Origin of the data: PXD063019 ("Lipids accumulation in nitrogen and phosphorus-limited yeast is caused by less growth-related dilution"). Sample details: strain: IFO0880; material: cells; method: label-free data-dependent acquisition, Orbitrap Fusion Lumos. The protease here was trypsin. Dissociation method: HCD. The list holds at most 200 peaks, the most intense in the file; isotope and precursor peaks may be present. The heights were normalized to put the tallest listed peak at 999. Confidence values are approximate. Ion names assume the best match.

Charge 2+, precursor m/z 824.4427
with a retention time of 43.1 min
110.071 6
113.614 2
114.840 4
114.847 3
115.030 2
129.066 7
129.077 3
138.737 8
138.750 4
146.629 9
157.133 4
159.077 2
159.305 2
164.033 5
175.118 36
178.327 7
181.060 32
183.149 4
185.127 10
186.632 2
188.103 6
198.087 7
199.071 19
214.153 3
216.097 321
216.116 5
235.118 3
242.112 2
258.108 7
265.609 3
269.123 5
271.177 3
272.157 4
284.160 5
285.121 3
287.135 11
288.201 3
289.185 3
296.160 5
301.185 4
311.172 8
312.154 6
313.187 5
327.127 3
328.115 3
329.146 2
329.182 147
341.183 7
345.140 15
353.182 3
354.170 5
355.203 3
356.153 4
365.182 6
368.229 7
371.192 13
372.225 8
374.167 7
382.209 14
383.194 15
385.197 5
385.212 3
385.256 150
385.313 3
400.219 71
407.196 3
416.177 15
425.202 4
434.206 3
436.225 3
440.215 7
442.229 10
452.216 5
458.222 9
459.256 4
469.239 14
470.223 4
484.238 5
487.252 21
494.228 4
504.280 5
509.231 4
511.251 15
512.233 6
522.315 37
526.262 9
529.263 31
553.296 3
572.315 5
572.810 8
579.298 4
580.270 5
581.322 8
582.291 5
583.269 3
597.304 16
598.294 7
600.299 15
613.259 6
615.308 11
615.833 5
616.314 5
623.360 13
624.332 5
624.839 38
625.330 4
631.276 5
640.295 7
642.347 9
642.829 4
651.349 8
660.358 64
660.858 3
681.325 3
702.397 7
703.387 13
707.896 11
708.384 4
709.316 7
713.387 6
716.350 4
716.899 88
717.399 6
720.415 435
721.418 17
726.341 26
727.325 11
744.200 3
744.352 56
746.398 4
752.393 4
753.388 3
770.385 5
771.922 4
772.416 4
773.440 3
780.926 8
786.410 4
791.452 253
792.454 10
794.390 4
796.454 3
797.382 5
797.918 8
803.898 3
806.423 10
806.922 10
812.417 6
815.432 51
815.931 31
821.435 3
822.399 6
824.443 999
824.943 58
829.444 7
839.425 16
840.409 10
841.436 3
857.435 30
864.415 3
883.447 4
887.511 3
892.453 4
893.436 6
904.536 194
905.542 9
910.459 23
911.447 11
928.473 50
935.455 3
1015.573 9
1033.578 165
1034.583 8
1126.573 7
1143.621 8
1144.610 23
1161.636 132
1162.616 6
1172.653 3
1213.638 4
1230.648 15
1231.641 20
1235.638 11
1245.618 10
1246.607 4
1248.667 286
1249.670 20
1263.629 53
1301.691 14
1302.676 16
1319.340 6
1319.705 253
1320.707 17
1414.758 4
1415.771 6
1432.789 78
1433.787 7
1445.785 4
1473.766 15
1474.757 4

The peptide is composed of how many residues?
It contains 15 residues.

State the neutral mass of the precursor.
In daltons, 1646.871, from (m/z − 1.00728) × 2.

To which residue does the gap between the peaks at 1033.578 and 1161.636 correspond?
Subtraction gives 128.058, which matches the residue mass of glutamine (Q) (128.059).

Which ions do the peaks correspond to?
175.118 = y1 +R, 288.201 = y2 +I, 385.256 = y3 +P, 522.315 = y4 +H, 623.360 = y5 +T, 720.415 = y6 +P, 791.452 = y7 +A, 904.536 = y8 +L, 1033.578 = y9 +E, 1161.636 = y10 +Q, 581.322 = y10(2+), 1248.667 = y11 +S, 624.839 = y11(2+), 1319.705 = y12 +A, 660.358 = y12(2+), 1432.789 = y13 +I, 716.899 = y13(2+), 780.926 = y14(2+) +Q, 216.097 = b2 +SQ, 329.182 = b3 +I, 400.219 = b4 +A, 487.252 = b5 +S, 615.308 = b6 +Q, 744.352 = b7 +E, 857.435 = b8 +L, 928.473 = b9 +A, 1126.573 = b11 +PT, 1263.629 = b12 +H, 1473.766 = b14 +PI, 271.177 = y2-NH3, 368.229 = y3-NH3, 702.397 = y6-H2O, 703.387 = y6-NH3, 773.440 = y7-H2O, 887.511 = y8-NH3, 1015.573 = y9-H2O, 1143.621 = y10-H2O, 1144.610 = y10-NH3, 572.315 = y10-H2O(2+), 572.810 = y10-NH3(2+), 1230.648 = y11-H2O, 1231.641 = y11-NH3, 615.833 = y11-H2O(2+), 1301.691 = y12-H2O, 1302.676 = y12-NH3, 651.349 = y12-H2O(2+), 1415.771 = y13-NH3, 707.896 = y13-H2O(2+), 708.384 = y13-NH3(2+), 771.922 = y14-H2O(2+), 198.087 = b2-H2O, 199.071 = b2-NH3, 311.172 = b3-H2O, 312.154 = b3-NH3, 382.209 = b4-H2O, 383.194 = b4-NH3, 469.239 = b5-H2O, 470.223 = b5-NH3, 597.304 = b6-H2O, 726.341 = b7-H2O, 727.325 = b7-NH3, 839.425 = b8-H2O, 840.409 = b8-NH3, 910.459 = b9-H2O, 911.447 = b9-NH3, 1245.618 = b12-H2O, 188.103 = a2, 301.185 = a3, 372.225 = a4, 459.256 = a5, 829.444 = a8, 1235.638 = a12, 815.432 = prec-H2O(2+), 824.443 = prec(2+), 157.133 = int. IA-CO, 159.077 = int. AS, 185.127 = int. IA, 235.118 = int. HP, 258.108 = int. QE, 269.123 = int. ASQ-H2O, 287.135 = int. ASQ, 313.187 = int. QIA, 327.127 = int. SQE-H2O, 345.140 = int. SQE, 353.182 = int. QEL-H2O, 371.192 = int. QEL, 416.177 = int. ASQE, 442.229 = int. QELA, 458.222 = int. SQEL, 110.071 = imm. H, 616.314 = b6 isotope, 660.858 = y12(2+) isotope, 717.399 = y13(2+) isotope, 721.418 = y6 isotope, 792.454 = y7 isotope, 815.931 = prec-H2O(2+) isotope, 824.943 = prec(2+) isotope, 905.542 = y8 isotope, 1034.583 = y9 isotope, 1249.670 = y11 isotope, 1320.707 = y12 isotope, 1433.787 = y13 isotope, 1474.757 = b14 isotope

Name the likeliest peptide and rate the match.
- SQIASQELAPTHPIR | 99%

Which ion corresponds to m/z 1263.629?
The m/z 1263.629 peak is b12, meaning the first 12 residues (SQIASQELAPTH), charge 1+.